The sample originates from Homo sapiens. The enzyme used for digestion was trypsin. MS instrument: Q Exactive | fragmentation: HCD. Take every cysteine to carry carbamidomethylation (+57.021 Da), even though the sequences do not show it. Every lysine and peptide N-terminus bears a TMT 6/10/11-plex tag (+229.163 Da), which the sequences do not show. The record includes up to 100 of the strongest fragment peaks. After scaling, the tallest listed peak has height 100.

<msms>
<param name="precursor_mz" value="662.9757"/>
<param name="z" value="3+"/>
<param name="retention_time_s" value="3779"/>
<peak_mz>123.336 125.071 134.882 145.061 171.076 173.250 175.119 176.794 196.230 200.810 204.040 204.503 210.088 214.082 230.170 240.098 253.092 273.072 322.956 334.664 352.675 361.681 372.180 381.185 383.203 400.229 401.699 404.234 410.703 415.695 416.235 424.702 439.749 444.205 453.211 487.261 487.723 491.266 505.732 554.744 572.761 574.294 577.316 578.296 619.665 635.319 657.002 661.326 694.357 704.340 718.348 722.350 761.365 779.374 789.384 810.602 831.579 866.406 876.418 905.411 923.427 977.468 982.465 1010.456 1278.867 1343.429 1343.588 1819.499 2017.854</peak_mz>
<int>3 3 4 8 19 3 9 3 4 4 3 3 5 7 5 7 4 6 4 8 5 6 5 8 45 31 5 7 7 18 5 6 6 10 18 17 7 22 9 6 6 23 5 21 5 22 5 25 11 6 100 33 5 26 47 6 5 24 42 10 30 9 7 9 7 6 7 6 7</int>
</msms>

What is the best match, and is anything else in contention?
SSSSGSGSGSTSAGSSSPGAR, 0.99

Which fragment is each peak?
int(SG) 145.061
y1 175.119
tag ion 230.170
y4-17 383.203
y4 400.229
b2 404.234
y5 487.261
b3 491.266
y6 574.294
b4 578.296
b5 635.319
y7 661.326
a6 694.357
b6-18 704.340
y8 718.348
b6 722.350
b7-18 761.365
b7 779.374
y9 789.384
b8 866.406
y10 876.418
b9-18 905.411
b9 923.427
y11 977.468
a10 982.465
b10 1010.456

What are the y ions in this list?
y1, y4, y5, y6, y7, y8, y9, y10 and y11.